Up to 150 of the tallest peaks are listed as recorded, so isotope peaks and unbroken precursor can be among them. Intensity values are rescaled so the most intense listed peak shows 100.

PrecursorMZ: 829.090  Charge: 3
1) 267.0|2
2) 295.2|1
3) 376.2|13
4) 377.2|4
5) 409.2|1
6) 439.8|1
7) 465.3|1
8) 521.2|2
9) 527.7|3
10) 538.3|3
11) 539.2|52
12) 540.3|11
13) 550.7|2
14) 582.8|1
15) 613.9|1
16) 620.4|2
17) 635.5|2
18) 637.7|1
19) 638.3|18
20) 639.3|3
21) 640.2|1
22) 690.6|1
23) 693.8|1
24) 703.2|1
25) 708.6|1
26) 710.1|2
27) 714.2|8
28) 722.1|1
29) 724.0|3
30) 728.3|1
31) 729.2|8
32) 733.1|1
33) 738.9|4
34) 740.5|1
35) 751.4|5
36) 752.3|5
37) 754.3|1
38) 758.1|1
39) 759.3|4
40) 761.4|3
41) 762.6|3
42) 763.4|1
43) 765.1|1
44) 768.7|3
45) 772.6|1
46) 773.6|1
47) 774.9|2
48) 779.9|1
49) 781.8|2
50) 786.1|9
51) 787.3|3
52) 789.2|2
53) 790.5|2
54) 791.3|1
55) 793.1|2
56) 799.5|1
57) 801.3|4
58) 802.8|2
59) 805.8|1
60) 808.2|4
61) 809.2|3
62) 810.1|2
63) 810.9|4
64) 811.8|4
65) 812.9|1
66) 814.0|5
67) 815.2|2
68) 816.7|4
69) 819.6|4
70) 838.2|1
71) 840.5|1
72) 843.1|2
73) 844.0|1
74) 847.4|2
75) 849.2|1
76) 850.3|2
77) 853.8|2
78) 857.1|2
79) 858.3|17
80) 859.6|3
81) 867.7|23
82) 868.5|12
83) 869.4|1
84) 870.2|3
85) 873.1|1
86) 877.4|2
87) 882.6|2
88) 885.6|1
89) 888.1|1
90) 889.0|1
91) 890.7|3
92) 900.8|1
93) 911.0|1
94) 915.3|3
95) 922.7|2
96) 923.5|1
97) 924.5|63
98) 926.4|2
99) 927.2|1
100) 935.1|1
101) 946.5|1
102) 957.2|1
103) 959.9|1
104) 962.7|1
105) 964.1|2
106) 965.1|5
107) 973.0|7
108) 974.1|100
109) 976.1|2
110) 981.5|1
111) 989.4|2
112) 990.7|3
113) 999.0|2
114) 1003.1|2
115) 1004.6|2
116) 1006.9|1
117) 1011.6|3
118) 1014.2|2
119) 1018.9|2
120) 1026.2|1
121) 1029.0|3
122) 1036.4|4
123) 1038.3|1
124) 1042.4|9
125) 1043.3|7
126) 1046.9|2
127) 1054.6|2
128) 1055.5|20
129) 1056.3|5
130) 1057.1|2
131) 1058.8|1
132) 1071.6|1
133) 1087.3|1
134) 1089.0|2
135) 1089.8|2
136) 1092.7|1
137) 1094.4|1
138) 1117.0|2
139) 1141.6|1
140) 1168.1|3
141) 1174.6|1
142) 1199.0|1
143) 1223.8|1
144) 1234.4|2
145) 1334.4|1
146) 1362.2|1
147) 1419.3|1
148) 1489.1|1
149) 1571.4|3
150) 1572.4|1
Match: (+229.16)-EGAEIEPWEDADYLVYK(+229.16)
How sure: firm
Other contenders: none close
Mods: a TMT 6/10/11-plex tag on the N-terminus and a TMT 6/10/11-plex tag on K17
Calculated monoisotopic mass: 2484.2466 Da
Intensity explained: 55%
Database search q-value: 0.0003
From protein: USP6 N-terminal-like protein (USP6NL, Q92738)
Protein positions: 27-43
Annotation: 376.2 y1, 377.2 y1 iso1, 521.2 y2-H2O, 539.2 y2, 540.3 y2 iso1, 550.7 y7^2+, 638.3 y3, 639.3 y3 iso1, 729.2 b5 or b11^2+, 751.4 y4, 786.1 b12^2+, 858.3 b6, 867.7 b13^2+, 924.5 b14^2+, 974.1 b15^2+, 1055.5 b16^2+

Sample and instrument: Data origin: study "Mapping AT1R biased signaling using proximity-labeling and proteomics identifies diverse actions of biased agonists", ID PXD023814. The sample was obtained from Homo sapiens. Proteins were digested with trypsin. For these spectra the fragmentation method was CID. MS2 resolution: low (0.5 m/z tolerance).